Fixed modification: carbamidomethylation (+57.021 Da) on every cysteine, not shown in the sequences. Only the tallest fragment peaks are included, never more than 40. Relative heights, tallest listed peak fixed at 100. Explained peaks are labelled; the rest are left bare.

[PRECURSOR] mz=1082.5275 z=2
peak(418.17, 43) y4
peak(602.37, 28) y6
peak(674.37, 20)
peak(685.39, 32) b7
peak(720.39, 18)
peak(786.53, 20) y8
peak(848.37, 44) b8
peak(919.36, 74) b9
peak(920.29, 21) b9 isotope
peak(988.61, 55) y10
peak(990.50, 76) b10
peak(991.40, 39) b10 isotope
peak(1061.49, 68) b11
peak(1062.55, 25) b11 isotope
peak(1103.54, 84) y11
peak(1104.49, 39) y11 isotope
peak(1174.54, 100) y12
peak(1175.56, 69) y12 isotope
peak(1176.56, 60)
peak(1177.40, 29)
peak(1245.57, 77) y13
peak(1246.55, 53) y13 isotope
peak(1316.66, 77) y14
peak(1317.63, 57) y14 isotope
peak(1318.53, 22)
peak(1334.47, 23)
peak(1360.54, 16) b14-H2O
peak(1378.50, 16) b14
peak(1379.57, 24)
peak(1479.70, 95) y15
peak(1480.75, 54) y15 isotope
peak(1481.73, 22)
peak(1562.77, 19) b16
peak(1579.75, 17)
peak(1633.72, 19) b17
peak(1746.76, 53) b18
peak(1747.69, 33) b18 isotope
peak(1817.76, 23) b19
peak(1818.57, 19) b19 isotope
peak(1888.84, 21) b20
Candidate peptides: {"ADAEQAVYAAADN[Deamidated]SLAAIAAEK": "strong"}
Modified residues: deamidation on N13
Calculated monoisotopic mass: 2163.0332 Da
Precursor error: +3.4 ppm
From protein: Peptidoglycan DD-metalloendopeptidase family protein (B2M23_18130, A0AAC9W4N0)
Residues: 222-243
Taxon: Eubacterium limosum
Precursor neutral mass: 2163.040 Da

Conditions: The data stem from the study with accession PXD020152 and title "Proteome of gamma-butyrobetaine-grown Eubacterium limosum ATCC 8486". The biological source of the sample is Eubacterium limosum. The sample: strain: ATCC 8486; genome: CP019962.1; material: cells; treatment: gamma-butyrobetaine as growth substrate; dose: 50 mM; medium: defined anaerobic low salt medium. Peptides were produced with trypsin as the protease. Spectrometer: Orbitrap Fusion. The fragment scans are low resolution (about ±0.5 m/z).